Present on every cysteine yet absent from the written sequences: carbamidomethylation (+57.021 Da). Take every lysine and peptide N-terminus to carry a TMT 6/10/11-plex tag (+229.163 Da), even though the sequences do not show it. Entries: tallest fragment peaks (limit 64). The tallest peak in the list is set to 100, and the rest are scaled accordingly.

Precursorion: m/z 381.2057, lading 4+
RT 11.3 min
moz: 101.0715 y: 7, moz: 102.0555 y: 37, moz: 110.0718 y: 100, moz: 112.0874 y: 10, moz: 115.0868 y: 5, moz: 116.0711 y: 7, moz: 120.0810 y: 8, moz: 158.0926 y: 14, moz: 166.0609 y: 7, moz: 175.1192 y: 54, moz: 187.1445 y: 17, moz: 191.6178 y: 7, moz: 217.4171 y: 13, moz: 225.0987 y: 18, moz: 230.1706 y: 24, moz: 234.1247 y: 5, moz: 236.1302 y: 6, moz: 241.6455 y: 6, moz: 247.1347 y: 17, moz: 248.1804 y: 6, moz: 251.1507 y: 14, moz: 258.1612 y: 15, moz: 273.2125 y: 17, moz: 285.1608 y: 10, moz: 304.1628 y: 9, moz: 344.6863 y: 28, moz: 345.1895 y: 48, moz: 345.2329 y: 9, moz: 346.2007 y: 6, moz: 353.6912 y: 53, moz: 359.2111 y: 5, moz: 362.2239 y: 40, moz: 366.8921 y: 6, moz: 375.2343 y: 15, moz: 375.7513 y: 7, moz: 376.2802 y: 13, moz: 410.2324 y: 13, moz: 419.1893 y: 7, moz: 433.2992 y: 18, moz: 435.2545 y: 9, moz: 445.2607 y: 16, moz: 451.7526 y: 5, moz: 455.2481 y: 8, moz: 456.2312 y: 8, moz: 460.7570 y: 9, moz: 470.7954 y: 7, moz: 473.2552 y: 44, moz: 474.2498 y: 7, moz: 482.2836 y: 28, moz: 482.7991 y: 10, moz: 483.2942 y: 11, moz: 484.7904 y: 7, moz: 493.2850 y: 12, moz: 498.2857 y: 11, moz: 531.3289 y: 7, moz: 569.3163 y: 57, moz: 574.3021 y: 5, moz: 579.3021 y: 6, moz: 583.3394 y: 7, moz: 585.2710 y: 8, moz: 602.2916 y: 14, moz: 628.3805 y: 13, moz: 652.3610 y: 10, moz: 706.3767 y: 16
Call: DQETLHSHGIR
How sure: confident, 99%
PTMs: only the fixed ones | Calculated mass: 1520.7898 Da | Precursor error: +2.5 ppm | Explained intensity: 58% | Bond coverage: 7 of 10 | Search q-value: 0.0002 | Source protein: RanBP-type and C3HC4-type zinc finger-containing protein 1 (Rbck1, Q62921) | Residues: 110-120 | Residues the ladder does not order: D1-Q2, H8-I10
Labelled peaks:
mz,ion
101.0715,imm(Q)
102.0555,imm(E)
110.0718,imm(H)
112.0874,imm(R-NH3)
158.0926,y1-NH3
175.1192,y1
225.0987,int HS
230.1706,cleaved tag
236.1302,y6+++
241.6455,y4++
251.1507,int LH
285.1608,y5++
344.6863,y6-H2O++
353.6912,y6++
410.2324,y7++
445.2607,a2
451.7526,y8-H2O++
455.2481,b2-H2O
456.2312,b2-NH3
460.7570,y8++
473.2552,b2
482.2836,y4
569.3163,y5
574.3021,a3
585.2710,b3-NH3
706.3767,y6

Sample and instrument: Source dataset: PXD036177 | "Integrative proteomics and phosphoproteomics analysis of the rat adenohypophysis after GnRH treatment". The biological source of the sample is Rattus norvegicus. Sample conditions: material: adenohypophysis; multiplexed conditions: negative control and GnRH (gonadorelin) treated. Digestion enzyme: trypsin. Setup: Q Exactive HF, HCD.